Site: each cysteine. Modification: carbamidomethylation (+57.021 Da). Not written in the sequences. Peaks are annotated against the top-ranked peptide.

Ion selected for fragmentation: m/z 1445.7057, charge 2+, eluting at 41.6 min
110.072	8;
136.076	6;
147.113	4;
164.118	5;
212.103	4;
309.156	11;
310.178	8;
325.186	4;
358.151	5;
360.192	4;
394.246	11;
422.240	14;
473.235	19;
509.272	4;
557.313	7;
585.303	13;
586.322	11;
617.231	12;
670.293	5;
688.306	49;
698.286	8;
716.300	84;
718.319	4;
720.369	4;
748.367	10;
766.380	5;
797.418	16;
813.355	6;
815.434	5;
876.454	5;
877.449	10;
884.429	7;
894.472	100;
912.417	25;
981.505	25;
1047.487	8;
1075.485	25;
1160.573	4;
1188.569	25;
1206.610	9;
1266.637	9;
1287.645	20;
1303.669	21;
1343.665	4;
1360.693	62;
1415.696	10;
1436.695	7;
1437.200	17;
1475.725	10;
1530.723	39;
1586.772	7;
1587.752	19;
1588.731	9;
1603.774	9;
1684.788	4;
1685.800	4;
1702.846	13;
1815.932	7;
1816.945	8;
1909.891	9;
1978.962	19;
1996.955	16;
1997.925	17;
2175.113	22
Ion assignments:
  894.472 y7
  716.300 b7
  1360.693 y12
  688.306 a7
  1530.723 b14
  912.417 b9
  981.505 y8
  1075.485 b10
  1188.569 b11
  2175.113 y19
  1303.669 y11
  1287.645 b12
  1587.752 b15
  473.235 y3
  1437.200 p-NH3++
  1996.955 b19
  797.418 y6
  422.240 internal-PPNI
  1702.846 y15
  585.303 internal-PPNIY
  586.322 y4
  309.156 internal-PPN
  748.367 internal-PPNIYY
  1415.696 b13
  1475.725 y13
  877.449 y7-NH3
  1206.610 y10
  1266.637 y22++
  1603.774 y14
  1909.891 b18
  310.178 y2
  1816.945 y16 iso1
  110.072 imm H
  698.286 b7-H2O
  1047.487 b20++
  884.429 a9
  1436.695 p-H2O++
  1586.772 y14-NH3
  1815.932 y16
  136.076 imm Y
  813.355 b8
  358.151 internal-YGH
  325.186 internal-PNI
  1685.800 y15-NH3
  360.192 internal-PVY
  1343.665 y12-NH3
  147.113 y1
  212.103 internal-PN
  1160.573 a11
  1684.788 b16
Candidates, best first:
  VSGDYGHPVYIVQDGPPQSPPNIYYK (very high, 99%)
Mods: none; Molecular formula: C134H192N32O40; Precursor error: -0.2 ppm; Protein match: Ephrin-B3 (EFNB3, Q15768); Location: 314-339; Species: Homo sapiens

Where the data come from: Organism: Homo sapiens. The protease used was trypsin. Fragmentation by HCD.